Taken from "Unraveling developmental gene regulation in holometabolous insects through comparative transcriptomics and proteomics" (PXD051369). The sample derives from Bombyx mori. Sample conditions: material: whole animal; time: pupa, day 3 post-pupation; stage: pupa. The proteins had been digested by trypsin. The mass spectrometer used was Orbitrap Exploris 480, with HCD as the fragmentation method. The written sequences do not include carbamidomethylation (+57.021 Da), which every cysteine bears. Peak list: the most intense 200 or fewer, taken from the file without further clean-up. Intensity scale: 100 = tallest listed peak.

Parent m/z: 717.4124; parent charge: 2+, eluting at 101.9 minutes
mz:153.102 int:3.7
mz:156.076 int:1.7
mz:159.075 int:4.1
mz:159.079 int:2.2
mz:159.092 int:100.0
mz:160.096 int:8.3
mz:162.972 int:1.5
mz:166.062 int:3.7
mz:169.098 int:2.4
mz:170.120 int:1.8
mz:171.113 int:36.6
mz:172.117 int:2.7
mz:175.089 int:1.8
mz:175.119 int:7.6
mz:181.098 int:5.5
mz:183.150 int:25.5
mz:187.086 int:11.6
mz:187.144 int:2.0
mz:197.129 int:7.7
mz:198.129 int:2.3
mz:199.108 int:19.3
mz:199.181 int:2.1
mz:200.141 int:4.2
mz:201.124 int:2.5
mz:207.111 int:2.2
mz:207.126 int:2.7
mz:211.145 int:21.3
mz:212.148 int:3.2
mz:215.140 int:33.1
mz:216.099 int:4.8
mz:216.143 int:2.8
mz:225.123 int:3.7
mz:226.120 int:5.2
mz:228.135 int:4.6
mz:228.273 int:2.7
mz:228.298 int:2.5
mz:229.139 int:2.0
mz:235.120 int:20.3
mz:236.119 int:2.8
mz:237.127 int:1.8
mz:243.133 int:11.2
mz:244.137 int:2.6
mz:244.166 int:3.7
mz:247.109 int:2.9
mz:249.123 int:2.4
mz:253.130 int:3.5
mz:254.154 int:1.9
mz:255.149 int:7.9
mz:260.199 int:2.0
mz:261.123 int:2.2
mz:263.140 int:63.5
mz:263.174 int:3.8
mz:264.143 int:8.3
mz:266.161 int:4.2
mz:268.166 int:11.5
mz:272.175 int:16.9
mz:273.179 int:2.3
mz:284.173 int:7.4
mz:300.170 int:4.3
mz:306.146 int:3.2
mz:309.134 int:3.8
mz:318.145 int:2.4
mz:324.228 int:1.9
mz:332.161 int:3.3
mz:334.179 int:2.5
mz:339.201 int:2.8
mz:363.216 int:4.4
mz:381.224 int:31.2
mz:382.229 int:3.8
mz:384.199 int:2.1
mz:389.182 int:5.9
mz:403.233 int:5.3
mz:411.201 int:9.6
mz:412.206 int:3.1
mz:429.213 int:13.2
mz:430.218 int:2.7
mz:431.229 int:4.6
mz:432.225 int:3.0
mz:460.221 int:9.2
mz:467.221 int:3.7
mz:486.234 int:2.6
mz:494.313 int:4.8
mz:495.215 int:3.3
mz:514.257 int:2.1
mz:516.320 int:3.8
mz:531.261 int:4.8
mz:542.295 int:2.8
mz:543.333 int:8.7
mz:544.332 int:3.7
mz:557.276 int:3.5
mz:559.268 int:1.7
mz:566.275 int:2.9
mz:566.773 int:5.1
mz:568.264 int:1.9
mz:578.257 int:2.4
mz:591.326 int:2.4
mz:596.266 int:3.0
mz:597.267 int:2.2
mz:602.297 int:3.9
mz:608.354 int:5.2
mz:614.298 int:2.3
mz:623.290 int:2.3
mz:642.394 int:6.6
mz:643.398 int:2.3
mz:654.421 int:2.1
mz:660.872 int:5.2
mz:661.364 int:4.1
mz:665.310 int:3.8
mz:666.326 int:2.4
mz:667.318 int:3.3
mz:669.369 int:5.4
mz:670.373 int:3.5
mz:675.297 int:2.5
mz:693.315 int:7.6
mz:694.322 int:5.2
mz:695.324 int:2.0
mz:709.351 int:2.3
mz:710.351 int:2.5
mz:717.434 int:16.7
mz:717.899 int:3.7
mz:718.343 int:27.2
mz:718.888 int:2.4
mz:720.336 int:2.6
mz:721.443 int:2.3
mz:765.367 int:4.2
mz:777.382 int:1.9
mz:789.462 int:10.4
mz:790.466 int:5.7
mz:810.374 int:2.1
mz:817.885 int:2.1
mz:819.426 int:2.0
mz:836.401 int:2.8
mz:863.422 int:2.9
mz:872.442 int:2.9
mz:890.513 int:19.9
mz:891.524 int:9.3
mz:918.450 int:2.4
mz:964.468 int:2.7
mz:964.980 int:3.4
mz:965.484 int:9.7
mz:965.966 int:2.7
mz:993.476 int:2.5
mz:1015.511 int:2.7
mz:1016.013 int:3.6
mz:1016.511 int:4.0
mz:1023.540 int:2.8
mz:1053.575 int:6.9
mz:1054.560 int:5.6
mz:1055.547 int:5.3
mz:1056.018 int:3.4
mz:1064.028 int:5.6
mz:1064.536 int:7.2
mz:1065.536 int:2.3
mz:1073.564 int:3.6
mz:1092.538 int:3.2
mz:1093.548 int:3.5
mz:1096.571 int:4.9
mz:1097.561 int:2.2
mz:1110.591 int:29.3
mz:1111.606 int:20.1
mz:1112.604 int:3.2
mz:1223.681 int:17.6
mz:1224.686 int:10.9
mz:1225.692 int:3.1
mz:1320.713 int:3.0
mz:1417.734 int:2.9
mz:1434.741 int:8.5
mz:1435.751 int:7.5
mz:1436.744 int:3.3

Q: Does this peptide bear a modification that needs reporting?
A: No.

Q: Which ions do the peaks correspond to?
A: y1 (175.119); a2 (183.150); b2 (211.145); b2 M+1 (212.148); y2-NH3 (255.149); int(PLG) (268.166); y2 (272.175); y2 M+1 (273.179); b3 (324.228); int(LGY) (334.179); int(PLGY) (431.229); y5 (543.333); y5 M+1 (544.332); y6 (642.394); y6 M+1 (643.398); y12++ (660.872); y7 (789.462); y7 M+1 (790.466); y8 (890.513); y8 M+1 (891.524); y9 (1053.575); y10 (1110.591); y11 (1223.681); y11 M+1 (1224.686); y11 M+2 (1225.692)

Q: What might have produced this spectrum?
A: LPLGYTFVATVPR (prob. 0.99)
Probable co-eluting peptide: EIWLPTPTWGNHPQICNTLNLPHK (4+, m/z 717.37): b2 (243.133); y2 (284.173); y3 (381.224); b3 (429.213); y4 (494.313); b4 (542.295); y5 (608.354)